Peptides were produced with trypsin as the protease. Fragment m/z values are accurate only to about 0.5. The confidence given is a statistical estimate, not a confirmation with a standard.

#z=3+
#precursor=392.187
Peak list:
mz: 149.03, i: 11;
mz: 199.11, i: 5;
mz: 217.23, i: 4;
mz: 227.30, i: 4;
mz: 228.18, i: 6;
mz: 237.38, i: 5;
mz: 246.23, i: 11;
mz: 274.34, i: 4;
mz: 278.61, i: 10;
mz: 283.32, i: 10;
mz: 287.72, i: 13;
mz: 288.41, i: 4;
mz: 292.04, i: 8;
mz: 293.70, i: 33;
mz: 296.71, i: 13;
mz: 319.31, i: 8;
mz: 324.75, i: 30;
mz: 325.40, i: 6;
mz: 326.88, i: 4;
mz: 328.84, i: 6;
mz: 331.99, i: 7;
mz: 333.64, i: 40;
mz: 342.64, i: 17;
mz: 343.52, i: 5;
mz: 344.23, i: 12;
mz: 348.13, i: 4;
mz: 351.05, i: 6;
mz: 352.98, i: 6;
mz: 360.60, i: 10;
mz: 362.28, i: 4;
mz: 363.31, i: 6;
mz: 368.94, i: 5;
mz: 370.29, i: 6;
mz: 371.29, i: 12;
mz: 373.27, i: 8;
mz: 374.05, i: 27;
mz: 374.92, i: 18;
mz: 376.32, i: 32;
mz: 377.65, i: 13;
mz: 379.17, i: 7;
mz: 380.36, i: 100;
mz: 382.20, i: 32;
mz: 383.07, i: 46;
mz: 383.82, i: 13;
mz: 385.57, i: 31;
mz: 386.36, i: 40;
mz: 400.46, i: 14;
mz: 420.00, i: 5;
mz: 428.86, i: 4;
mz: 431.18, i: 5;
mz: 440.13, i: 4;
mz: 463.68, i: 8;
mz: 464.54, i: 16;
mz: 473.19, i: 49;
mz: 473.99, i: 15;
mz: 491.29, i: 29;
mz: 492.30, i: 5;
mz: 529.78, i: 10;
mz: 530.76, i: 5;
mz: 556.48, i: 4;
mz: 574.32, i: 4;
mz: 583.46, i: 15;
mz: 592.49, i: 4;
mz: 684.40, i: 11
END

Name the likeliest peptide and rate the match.
TGHSSLTDGSGR, 0.99

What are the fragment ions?
y(5)++ (246.23), b(6)-H2O++ (283.32), y(6)++ (296.71), y(3)+ (319.31), b(7)++ (342.64), y(4)+ (376.32), b(4)+ (383.07), precursor-H2O+++ (386.36), b(8)++ (400.46), b(9)++ (428.86), y(5)+ (491.29), y(5)+ isotope (492.30), b(6)+ (583.46), y(6)+ (592.49), b(7)+ (684.40)